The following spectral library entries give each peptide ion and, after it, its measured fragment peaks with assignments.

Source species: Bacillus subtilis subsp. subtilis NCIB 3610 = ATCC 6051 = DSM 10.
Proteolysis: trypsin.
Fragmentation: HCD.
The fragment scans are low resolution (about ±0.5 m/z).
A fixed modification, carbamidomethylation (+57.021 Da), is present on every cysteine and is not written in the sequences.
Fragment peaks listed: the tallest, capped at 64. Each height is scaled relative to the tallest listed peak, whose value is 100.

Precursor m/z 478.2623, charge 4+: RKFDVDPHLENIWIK
202.7 9
207.3 13
215.2 9
217.1 11
218.2 12
233.1 21
234.1 18
235.1 40
246.2 9
251.2 10
260.2 16 y2
274.4 16
308.3 14
309.9 25
314.5 15
323.4 31 b5^2
331.6 14
332.7 16
345.4 9
347.2 8
357.1 9
367.3 29
379.1 8
381.4 100 b6^2
407.2 9
413.2 9
427.4 8
430.1 12
432.2 8 b3
445.3 9
446.2 17 y3
447.2 8
450.2 12
451.4 16
460.1 15
484.3 9
498.6 24
526.7 24 y8^2
527.3 14
529.2 9
530.2 8
532.2 11
543.2 14
547.3 24 b4
548.3 9 b4+i
555.1 9
558.3 9
559.3 12 y4
575.5 90 y9^2
591.1 9
619.9 9
662.2 24
663.2 13
673.3 10 y5
676.4 27 b11^2
677.2 15
704.4 12
733.2 20
761.3 24 b6
762.3 10 b6+i
802.3 13 y6
858.2 11
915.5 16 y7
916.4 13
Probability correct: 99%

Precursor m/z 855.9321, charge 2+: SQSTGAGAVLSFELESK
215.1 21
216.1 100 b2
228.2 25
229.1 32
234.1 32 y2
239.2 22
242.1 26
243.1 26
244.0 42
244.9 33
246.0 28
258.1 24
259.1 33
267.0 29
276.1 24
286.2 28
298.1 38
300.2 29
303.2 28
314.1 52
315.1 22
316.1 29
324.2 21
331.1 28
342.1 25
356.2 21
363.4 25
385.2 26
386.2 35 b4-18
400.4 22
409.2 27
410.3 24
413.2 28
414.2 22
415.3 23
427.2 28
428.2 32
430.1 22
440.9 23
443.1 29 b5-18
444.1 26
445.1 24
446.1 22
454.3 29
476.3 33 y4
528.9 24
540.2 25
591.2 79
600.6 25
644.1 24
645.3 23
690.2 54
691.2 24
752.3 30 y6
837.4 24
838.2 40
839.3 58 y7
847.3 29
952.5 78 y8
953.4 26 y8+i
1051.5 35 y9
1098.3 21
1179.6 65 y11
1185.5 44
Probability correct: 99%

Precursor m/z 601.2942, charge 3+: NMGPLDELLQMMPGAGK
204.2 11 y2
213.0 9
218.1 12 a2
226.1 7
227.2 8
229.2 6
242.1 8
243.2 7
245.1 12
246.1 11
258.1 9 y3-17
260.2 7
261.0 9
284.2 6
289.0 8
301.2 8
326.1 9
332.2 11 y4
339.2 7
356.1 8
357.1 10
358.2 8
360.1 19
373.2 8
383.1 10 b4-17
399.3 8
401.1 17
402.0 15
403.1 7
411.1 12
429.2 100 y5
430.3 16 y5+i
438.5 8
455.2 10
469.2 6
472.0 6
473.2 9
484.4 7
488.1 14
500.3 7
502.1 8
512.1 8
530.3 11
556.2 7 b10^2
560.2 20 y6
566.1 7
573.2 13
583.2 15
584.1 16
586.5 6
628.2 6 b6
691.2 33 y7
692.3 7 y7+i
740.3 9 b7-17
757.3 11 b7
758.3 7
802.2 29
819.3 26 y8
820.3 7 y8+i
851.5 10
853.2 20
870.3 8 b8
966.4 10 b9-17
1111.7 6
Probability correct: 99%

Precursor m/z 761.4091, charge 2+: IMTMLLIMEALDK
217.1 82 a2
218.1 28
227.3 72
233.1 32
240.2 25
244.1 27 y2-18
245.1 49 b2
262.1 28 y2
270.3 26
310.2 29
312.1 32
326.3 29
328.3 46
340.1 36
346.2 100 b3
348.2 34
356.0 28
371.2 32
372.1 26
373.2 33
375.2 32 y3
389.3 41
405.0 28
414.3 30
431.1 25
441.3 29
446.1 41 y4
447.1 29
459.3 37
461.3 31
471.3 25
486.4 28
501.2 25
503.4 31
513.3 28
559.9 40
572.2 36 b5-18
575.3 34 y5
587.2 28
590.2 31 b5
597.9 40
599.4 36
604.3 29
613.9 25
631.1 40
639.1 27
643.4 29
646.4 26
649.2 39
706.3 51 y6
708.2 27
717.1 39
734.4 34
744.4 69
819.2 71 y7
820.5 41
825.1 29
828.3 25
831.2 35
929.4 38
932.3 60 y8
933.4 45 y8+i
950.0 29
1046.5 41
Probability correct: 99%